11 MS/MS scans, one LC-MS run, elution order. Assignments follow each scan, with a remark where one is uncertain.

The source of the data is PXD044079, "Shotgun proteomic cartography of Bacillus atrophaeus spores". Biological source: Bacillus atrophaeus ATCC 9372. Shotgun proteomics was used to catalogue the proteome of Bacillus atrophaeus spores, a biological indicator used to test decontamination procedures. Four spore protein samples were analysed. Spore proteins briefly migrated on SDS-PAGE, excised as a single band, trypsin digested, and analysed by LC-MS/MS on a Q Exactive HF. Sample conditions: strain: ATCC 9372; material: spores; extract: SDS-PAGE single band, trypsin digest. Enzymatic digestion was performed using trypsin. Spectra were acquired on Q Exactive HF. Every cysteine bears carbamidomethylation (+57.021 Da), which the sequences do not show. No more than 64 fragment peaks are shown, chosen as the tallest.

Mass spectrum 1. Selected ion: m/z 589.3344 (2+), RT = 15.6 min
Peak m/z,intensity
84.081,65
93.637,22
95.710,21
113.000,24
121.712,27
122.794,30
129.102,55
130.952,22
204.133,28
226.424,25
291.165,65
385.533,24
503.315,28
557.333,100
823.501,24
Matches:
1. KGDKVM(+15.99)VISGK (prob. 90%)
Chemical formula: C50H92N14O16S
Bond coverage: 3 of 10
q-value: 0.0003
Peaks accounted for:
* 84.081 = imm K-NH3
* 129.102 = y1-H2O
* 204.133 = y2
* 291.165 = y3
* 503.315 = y5
* 557.333 = prec-CH4SO(2+)
* 823.501 = b8-CH4SO

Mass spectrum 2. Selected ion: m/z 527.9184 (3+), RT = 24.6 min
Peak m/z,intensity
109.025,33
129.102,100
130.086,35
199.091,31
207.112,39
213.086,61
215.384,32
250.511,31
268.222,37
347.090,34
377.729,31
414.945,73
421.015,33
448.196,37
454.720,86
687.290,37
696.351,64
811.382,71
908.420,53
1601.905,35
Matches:
1. TDKQSNPDYEGTVK (prob. 60%)
2. none of these (prob. 40%)
Peaks accounted for:
* 129.102 = y1-H2O
* 130.086 = y1-NH3
* 454.720 = y8(2+)
* 696.351 = y6
* 811.382 = y7
* 908.420 = y8

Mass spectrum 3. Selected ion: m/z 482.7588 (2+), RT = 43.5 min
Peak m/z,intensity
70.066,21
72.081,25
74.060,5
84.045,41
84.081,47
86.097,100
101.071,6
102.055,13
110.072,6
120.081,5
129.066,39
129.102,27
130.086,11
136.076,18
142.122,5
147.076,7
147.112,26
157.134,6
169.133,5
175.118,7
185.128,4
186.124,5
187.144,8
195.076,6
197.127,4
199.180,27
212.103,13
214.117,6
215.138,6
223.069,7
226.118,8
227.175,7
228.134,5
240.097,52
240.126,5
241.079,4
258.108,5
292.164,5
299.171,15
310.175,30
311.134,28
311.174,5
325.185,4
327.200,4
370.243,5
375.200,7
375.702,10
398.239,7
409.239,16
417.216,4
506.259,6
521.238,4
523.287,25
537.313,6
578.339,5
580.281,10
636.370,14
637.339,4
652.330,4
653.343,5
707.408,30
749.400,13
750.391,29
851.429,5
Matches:
1. EQALNVYK (prob. 99%)
Chemical formula: C43H69N11O14
Bond coverage: 6 of 7
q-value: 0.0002
Peaks accounted for:
* 72.081 = imm V
* 84.045 = imm E-H2O
* 84.081 = imm K-NH3
* 86.097 = imm L/I
* 101.071 = imm Q
* 102.055 = a1
* 129.102 = y1-H2O
* 130.086 = y1-NH3
* 136.076 = imm Y
* 147.112 = y1
* 157.134 = int. AL-CO
* 185.128 = int. AL
* 186.124 = int. NV-CO
* 214.117 = int. NV
* 228.134 = int. LN
* 240.097 = b2-H2O
* 241.079 = b2-NH3
* 258.108 = b2
* 292.164 = y2-H2O
* 299.171 = int. ALN
* 310.175 = y2
* 311.134 = b3-H2O
* 327.200 = int. LNV
* 398.239 = int. ALNV
* 409.239 = y3
* 506.259 = y4-NH3
* 523.287 = y4
* 636.370 = y5
* 707.408 = y6

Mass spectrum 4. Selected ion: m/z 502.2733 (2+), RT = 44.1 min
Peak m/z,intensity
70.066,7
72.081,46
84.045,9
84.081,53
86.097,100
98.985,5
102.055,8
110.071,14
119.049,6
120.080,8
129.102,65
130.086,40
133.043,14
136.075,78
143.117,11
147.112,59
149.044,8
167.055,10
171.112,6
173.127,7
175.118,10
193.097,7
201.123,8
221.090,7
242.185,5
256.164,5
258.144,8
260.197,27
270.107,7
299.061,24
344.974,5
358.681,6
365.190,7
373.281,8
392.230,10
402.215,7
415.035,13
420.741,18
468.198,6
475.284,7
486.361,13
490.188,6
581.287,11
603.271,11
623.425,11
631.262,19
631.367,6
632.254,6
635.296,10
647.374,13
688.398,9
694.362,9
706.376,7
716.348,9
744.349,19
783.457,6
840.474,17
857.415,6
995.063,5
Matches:
1. YGCHLILK (prob. 99%)
Chemical formula: C46H74N12O11S
Bond coverage: 7 of 7
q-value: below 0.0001
Peaks accounted for:
* 84.081 = imm K-NH3
* 86.097 = imm L/I
* 110.071 = imm H
* 129.102 = y1-H2O
* 130.086 = y1-NH3
* 133.043 = imm C(cam)
* 136.075 = imm Y
* 147.112 = y1
* 193.097 = a2
* 221.090 = b2
* 242.185 = y2-H2O
* 260.197 = y2
* 373.281 = y3
* 392.230 = y6(2+)
* 420.741 = y7(2+)
* 468.198 = int. GCHL
* 486.361 = y4
* 603.271 = a5
* 623.425 = y5
* 631.262 = b5
* 744.349 = b6
* 783.457 = y6
* 840.474 = y7

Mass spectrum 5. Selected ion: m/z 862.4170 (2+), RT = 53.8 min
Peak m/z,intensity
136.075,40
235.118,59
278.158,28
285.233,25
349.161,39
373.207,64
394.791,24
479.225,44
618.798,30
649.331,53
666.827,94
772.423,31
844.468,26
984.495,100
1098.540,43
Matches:
1. YIDPHNPDQLASPEK (prob. 90%)
Chemical formula: C76H114N20O26
Bond coverage: 5 of 14
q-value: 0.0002
Peaks accounted for:
* 136.075 = imm Y
* 235.118 = int. PH
* 349.161 = int. PHN
* 373.207 = y3
* 666.827 = y12(2+)
* 772.423 = y7
* 984.495 = y9
* 1098.540 = y10

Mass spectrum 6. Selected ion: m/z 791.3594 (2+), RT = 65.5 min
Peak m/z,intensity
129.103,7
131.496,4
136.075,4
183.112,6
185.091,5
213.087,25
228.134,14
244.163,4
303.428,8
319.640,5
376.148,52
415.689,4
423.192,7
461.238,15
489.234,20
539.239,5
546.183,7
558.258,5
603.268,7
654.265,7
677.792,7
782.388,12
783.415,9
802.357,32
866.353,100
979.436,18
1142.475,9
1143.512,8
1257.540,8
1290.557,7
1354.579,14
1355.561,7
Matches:
1. INPDYLPDDM(+15.99)ASSK (prob. 90%)
Chemical formula: C67H104N16O26S
Bond coverage: 3 of 13
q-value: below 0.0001
Peaks accounted for:
* 129.103 = y1-H2O
* 136.075 = imm Y
* 185.091 = int. PD-CO
* 213.087 = int. PD
* 228.134 = b2
* 376.148 = y7-H2O(2+)
* 489.234 = int. PDYL
* 546.183 = int. PDDM(+15.99)A
* 603.268 = b5
* 677.792 = y12(2+)
* 802.357 = y8-CH4SO
* 866.353 = y8
* 979.436 = y9
* 1354.579 = y12

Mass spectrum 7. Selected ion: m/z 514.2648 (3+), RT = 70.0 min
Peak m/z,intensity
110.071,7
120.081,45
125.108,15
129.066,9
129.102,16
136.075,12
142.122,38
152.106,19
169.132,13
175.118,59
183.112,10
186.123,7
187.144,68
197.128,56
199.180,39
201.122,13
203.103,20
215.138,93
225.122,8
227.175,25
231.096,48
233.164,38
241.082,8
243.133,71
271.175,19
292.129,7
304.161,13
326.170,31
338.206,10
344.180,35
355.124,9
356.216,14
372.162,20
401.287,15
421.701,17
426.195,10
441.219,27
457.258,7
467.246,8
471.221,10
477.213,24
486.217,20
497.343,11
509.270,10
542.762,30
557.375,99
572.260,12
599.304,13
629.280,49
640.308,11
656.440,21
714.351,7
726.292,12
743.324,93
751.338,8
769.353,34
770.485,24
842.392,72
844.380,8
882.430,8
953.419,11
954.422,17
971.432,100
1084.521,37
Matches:
1. LTELIEVNGMHER (prob. 99%)
Chemical formula: C65H109N19O22S
Bond coverage: 12 of 12
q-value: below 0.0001
Peaks accounted for:
* 110.071 = imm H
* 175.118 = y1
* 187.144 = a2
* 197.128 = b2-H2O
* 199.180 = int. LI-CO
* 203.103 = int. TE-CO
* 215.138 = b2
* 225.122 = int. EL-H2O
* 227.175 = int. LI
* 231.096 = int. TE
* 243.133 = int. EL
* 304.161 = y2
* 326.170 = b3-H2O
* 338.206 = int. ELI-H2O
* 344.180 = b3
* 356.216 = int. ELI
* 372.162 = y6(2+)
* 421.701 = y7(2+)
* 441.219 = y3
* 477.213 = y8-H2O(2+)
* 486.217 = y8(2+)
* 542.762 = y9(2+)
* 572.260 = y4
* 599.304 = y10(2+)
* 629.280 = y5
* 714.351 = y12(2+)
* 726.292 = y6-NH3
* 743.324 = y6
* 842.392 = y7
* 953.419 = y8-H2O
* 971.432 = y8
* 1084.521 = y9

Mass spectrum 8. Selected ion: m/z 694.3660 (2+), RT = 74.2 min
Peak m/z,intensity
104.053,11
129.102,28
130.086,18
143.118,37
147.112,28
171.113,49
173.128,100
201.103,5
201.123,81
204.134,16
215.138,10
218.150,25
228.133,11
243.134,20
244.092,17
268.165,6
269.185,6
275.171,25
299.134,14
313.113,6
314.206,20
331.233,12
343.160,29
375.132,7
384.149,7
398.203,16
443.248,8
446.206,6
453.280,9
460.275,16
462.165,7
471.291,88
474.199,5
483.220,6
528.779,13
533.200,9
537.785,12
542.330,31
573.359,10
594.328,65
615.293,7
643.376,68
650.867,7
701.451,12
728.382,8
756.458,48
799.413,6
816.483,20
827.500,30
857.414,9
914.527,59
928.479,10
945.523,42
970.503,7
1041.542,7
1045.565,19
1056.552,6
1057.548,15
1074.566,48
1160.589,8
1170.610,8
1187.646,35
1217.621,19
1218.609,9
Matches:
1. VAGDMSAITAPVAGK (prob. 99%)
Chemical formula: C59H102N16O20S
Bond coverage: 12 of 14
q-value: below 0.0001
Peaks accounted for:
* 104.053 = imm M
* 129.102 = y1-H2O
* 130.086 = y1-NH3
* 143.118 = a2
* 147.112 = y1
* 171.113 = b2
* 204.134 = y2
* 215.138 = int. IT
* 228.133 = b3
* 244.092 = int. AGD
* 268.165 = int. APV
* 275.171 = y3
* 343.160 = b4
* 375.132 = int. AGDM
* 446.206 = a5
* 471.291 = y5
* 474.199 = b5
* 542.330 = y6
* 643.376 = y7
* 756.458 = y8
* 827.500 = y9
* 914.527 = y10
* 1045.565 = y11
* 1160.589 = y12
* 1217.621 = y13
Probable second peptide in the scan: SLLEEDKIELAK (2+), giving b2 201.123, y2 218.150, b3 314.206, y3 331.233, b4 443.248, y4 460.275, y5 573.359, y6 701.451, y7 816.483, y8 945.523, y9 1074.566, y10 1187.646

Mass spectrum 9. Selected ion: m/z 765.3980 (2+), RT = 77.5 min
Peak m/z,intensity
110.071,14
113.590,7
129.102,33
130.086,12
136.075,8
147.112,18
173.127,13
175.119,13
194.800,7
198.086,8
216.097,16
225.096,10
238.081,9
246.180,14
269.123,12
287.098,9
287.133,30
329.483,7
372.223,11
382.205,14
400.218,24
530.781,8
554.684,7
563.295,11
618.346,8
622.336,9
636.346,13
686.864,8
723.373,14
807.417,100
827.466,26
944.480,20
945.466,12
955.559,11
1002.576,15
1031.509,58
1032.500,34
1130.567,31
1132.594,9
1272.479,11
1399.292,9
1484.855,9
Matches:
1. SAGALVSHPFGSIMR (prob. 99%)
Chemical formula: C67H108N20O19S
Bond coverage: 8 of 14
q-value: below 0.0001
Peaks accounted for:
* 110.071 = imm H
* 175.119 = y1
* 198.086 = b3-H2O
* 216.097 = b3
* 225.096 = int. SH
* 269.123 = b4-H2O
* 287.133 = b4
* 372.223 = a5
* 382.205 = b5-H2O
* 400.218 = b5
* 563.295 = y5
* 622.336 = y11(2+)
* 723.373 = b8
* 807.417 = y7
* 944.480 = y8
* 1031.509 = y9
* 1130.567 = y10

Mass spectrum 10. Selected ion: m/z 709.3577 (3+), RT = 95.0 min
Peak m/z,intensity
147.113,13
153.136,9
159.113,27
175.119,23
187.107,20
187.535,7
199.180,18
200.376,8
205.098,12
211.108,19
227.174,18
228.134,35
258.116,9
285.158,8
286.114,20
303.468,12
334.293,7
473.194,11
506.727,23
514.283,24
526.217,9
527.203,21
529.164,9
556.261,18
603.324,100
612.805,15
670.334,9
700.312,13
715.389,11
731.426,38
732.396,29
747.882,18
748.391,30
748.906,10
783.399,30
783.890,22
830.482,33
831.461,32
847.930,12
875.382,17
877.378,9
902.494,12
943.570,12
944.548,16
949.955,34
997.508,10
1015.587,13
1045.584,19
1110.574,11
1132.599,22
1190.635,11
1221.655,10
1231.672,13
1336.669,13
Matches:
1. VQGFEAGTDDYIVKPFSPR (prob. 99%)
Chemical formula: C97H144N24O30
Bond coverage: 12 of 18
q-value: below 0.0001
Peaks accounted for:
* 175.119 = y1
* 211.108 = b2-NH3
* 228.134 = b2
* 285.158 = b3
* 603.324 = y5
* 731.426 = y6
* 747.882 = y13(2+)
* 783.399 = y14(2+)
* 830.482 = y7
* 847.930 = y15(2+)
* 943.570 = y8
* 949.955 = y17(2+)
* 1221.655 = y10
* 1336.669 = y11

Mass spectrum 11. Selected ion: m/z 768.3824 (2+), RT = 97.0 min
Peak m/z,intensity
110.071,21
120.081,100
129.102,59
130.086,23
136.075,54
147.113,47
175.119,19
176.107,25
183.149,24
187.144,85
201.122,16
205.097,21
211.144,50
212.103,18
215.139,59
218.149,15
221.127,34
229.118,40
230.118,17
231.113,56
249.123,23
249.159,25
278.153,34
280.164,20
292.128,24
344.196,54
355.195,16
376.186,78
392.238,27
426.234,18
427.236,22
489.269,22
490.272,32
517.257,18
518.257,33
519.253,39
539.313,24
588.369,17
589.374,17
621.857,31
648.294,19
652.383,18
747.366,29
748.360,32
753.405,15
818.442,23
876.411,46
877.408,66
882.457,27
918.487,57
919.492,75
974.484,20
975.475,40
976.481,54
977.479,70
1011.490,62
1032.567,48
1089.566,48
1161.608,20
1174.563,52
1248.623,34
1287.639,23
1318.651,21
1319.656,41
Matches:
1. FTLYEETYQTLK (prob. 99%)
Chemical formula: C72H106N14O23
Bond coverage: 6 of 11
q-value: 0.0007
Peaks accounted for:
* 120.081 = imm F
* 129.102 = y1-H2O
* 130.086 = y1-NH3
* 136.075 = imm Y
* 147.113 = y1
* 221.127 = a2
* 231.113 = b2-H2O
* 249.123 = b2
* 344.196 = b3-H2O
* 753.405 = y6
* 882.457 = y7
* 1011.490 = y8
* 1174.563 = y9
* 1287.639 = y10